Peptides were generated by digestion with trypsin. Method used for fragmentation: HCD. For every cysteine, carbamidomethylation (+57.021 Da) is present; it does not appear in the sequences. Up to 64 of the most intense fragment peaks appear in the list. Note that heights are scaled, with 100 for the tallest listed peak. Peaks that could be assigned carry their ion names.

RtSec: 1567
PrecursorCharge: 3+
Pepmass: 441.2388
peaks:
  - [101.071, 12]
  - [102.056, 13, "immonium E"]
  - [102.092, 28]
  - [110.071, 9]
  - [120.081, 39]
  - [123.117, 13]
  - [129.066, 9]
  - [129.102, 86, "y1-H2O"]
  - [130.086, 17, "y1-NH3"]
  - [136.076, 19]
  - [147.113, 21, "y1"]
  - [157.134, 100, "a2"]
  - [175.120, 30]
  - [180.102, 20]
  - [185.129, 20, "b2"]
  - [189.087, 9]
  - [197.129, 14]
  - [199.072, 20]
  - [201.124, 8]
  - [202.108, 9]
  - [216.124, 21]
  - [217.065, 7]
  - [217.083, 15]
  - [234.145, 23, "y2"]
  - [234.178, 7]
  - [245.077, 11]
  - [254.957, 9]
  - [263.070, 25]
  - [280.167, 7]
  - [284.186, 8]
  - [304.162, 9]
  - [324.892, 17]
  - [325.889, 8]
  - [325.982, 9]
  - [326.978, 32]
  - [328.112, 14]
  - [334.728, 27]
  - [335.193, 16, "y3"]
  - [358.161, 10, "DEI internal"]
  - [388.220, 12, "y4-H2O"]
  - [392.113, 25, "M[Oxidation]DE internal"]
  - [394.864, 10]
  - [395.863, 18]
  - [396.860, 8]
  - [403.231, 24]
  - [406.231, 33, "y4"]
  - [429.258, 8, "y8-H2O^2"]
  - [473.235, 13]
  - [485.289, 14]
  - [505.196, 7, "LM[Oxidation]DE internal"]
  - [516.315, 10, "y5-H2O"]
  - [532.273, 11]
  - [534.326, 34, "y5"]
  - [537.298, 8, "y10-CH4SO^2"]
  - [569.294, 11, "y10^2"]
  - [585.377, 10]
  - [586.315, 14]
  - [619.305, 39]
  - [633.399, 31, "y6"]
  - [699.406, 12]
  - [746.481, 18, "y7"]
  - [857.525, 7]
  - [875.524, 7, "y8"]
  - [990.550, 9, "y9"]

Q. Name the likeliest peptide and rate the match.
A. ALM[Oxidation]DEIVKATSK
Estimated confidence: 99%

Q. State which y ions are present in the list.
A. y1, y2, y3, y4, y5, y6, y7, y8, y9 and y10.

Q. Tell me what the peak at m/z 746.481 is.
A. m/z 746.481 is due to y7, that is, the last 7 residues (IVKATSK), charge 1+.

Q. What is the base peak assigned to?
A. m/z 157.134: a2, the first 2 residues (AL), charge 1+, minus CO.